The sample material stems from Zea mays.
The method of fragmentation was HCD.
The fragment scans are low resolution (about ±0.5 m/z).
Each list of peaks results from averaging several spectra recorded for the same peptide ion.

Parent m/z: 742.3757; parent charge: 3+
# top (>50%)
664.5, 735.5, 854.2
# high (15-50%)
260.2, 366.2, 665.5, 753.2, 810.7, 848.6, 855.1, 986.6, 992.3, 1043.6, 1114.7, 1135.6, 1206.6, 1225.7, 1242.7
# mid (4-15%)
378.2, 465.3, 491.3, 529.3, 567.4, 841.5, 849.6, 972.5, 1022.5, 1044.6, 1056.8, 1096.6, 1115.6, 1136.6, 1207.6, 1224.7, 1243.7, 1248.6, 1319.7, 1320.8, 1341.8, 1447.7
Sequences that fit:
1. LEIYSDYVQEHLAPSGYLK (prob. 99%)
Modified residues: none | Molecular formula: C103H153N23O32 | Theoretical neutral mass: 2224.1052 Da | Cleavages seen: 13 of 18 | Residues whose order the peaks leave open: I3-Y4, E10-H11, S15-Y17, L18-K19
Labelled peaks:
| m/z | ion |
|---|---|
| 260.2 | y2 |
| 491.3 | a4 |
| 567.4 | y5 |
| 664.5 | y6 |
| 665.5 | y6 iso1 |
| 735.5 | y7 |
| 753.2 | y13^2 |
| 810.7 | y14^2 |
| 848.6 | y8 |
| 849.6 | y8 iso1 |
| 854.2 | y15^2 |
| 992.3 | y17^2 |
| 1056.8 | y18^2 |
| 1096.6 | y10-H2O |
| 1114.7 | y10 |
| 1115.6 | y10 iso1 |
| 1224.7 | y11-H2O |
| 1225.7 | y11-NH3 |
| 1242.7 | y11 |
| 1243.7 | y11 iso1 |
| 1341.8 | y12 |